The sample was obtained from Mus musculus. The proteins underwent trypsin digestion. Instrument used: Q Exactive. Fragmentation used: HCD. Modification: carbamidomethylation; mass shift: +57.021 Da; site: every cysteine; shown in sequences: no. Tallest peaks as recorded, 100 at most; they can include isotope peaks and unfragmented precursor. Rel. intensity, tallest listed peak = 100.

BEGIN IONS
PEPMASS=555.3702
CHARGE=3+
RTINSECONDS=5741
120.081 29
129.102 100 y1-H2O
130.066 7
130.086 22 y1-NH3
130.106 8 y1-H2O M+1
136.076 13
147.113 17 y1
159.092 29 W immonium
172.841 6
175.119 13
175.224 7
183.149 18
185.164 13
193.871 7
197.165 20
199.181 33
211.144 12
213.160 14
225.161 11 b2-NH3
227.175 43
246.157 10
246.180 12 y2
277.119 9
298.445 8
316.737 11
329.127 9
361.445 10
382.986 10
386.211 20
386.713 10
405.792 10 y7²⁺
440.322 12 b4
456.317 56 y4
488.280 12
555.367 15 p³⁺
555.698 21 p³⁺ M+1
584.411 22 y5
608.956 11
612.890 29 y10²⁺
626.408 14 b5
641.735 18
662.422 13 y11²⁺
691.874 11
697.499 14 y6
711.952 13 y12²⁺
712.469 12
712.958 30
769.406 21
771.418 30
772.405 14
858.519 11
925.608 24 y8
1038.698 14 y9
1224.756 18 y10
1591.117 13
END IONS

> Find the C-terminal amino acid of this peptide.
Lysine, K.

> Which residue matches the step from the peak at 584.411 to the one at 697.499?
They sit 113.088 apart, and that matches leucine or isoleucine (L/I) (residue mass 113.084).

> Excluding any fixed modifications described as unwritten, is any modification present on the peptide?
No, nothing to report.

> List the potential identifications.
KIVVWLDLLKPIVK
Probability: 99%

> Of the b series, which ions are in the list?
b4 and b5.

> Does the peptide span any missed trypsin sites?
Missed cleavages: 1; C-terminal to K1.

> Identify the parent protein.
FERM, ARHGEF and pleckstrin domain-containing protein 1 (Farp1, F8VPU2), residues 90 to 103.

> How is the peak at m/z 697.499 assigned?
m/z 697.499 = y6; the last 6 residues (LKPIVK), charge 1+.